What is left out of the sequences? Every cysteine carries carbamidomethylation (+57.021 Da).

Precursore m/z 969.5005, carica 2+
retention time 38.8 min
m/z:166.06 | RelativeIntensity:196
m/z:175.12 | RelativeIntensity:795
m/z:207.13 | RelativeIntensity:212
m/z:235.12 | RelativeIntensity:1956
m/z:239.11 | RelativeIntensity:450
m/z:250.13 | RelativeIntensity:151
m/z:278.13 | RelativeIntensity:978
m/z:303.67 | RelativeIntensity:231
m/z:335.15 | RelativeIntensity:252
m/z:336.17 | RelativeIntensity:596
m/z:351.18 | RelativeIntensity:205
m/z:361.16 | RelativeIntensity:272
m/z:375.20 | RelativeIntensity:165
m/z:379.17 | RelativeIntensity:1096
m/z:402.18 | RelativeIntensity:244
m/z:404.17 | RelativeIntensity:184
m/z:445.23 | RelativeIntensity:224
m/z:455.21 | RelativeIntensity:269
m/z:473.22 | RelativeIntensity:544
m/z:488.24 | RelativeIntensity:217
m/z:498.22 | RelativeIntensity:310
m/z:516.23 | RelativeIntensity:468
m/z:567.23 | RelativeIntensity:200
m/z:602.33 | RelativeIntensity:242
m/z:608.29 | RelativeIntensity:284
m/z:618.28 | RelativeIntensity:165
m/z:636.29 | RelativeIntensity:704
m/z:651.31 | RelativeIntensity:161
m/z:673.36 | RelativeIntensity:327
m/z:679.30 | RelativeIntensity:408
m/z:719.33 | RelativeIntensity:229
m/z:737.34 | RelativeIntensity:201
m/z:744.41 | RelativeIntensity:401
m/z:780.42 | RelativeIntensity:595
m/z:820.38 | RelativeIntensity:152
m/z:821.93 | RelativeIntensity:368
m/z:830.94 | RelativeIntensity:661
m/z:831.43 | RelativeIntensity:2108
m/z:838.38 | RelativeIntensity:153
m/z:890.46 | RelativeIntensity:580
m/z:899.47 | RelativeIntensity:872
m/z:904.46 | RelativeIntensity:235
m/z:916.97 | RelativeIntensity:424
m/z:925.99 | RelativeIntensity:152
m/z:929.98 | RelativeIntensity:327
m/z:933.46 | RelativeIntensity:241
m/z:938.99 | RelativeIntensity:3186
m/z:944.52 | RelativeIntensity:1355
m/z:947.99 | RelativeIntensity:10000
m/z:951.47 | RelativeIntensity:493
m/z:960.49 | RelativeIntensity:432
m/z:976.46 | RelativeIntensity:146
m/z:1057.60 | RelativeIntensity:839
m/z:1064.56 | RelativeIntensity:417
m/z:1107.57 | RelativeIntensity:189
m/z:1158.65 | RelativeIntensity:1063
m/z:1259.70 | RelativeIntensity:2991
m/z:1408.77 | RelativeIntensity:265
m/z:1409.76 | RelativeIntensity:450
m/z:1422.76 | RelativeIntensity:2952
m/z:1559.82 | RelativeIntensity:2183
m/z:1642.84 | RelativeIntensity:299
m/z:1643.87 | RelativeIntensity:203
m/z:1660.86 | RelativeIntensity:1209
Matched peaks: {"y1": 175.12, "internal HT": 239.11, "a2": 250.13, "b2": 278.13, "a3": 351.18, "b3-H2O": 361.16, "y3": 375.20, "b3": 379.17, "internal THY": 402.18, "a4": 488.24, "b4-H2O": 498.22, "b4": 516.23, "y5": 602.33, "a5": 651.31, "y6": 673.36, "b5": 679.30, "y7": 744.41, "y14^2+": 780.42, "y15-H2O^2+": 821.93, "y15^2+": 830.94, "y8": 831.43, "y16-H2O^2+": 890.46, "y16^2+": 899.47, "y9": 944.52, "p-H2O^2+": 960.49, "b8-H2O": 976.46, "y10": 1057.60, "b9": 1107.57, "y11": 1158.65, "y12": 1259.70, "y13": 1422.76, "y14": 1559.82, "y15": 1660.86}
Best match: (+43.01)-PHTHYTTLISAANLAER
ID confidence: high
PTMs: carbamylation on the N-terminus; Molecular formula: C84H132N26O27; Monoisotopic mass: 1936.9755 Da; Share of listed intensity explained: 52%; Backbone bonds with an ion: 14 of 16; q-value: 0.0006; Neutral mass: 1936.986 Da; Order taken from the database: N13-L14, A15-E16

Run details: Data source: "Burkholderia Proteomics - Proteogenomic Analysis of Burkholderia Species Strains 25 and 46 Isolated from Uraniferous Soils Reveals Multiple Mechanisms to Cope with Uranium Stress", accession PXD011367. Sampled organism(s): Burkholderia sp. H5.7(2011). Sample details: strain: SRS-46; genome: SAMN08567954; material: cells; treatment: untreated (no uranium); dose: 0 µM uranium; time: 1 day; medium: 4 M medium with 0.04% yeast extract. Digestion enzyme: trypsin. Tandem mass spectra were obtained on Q Exactive.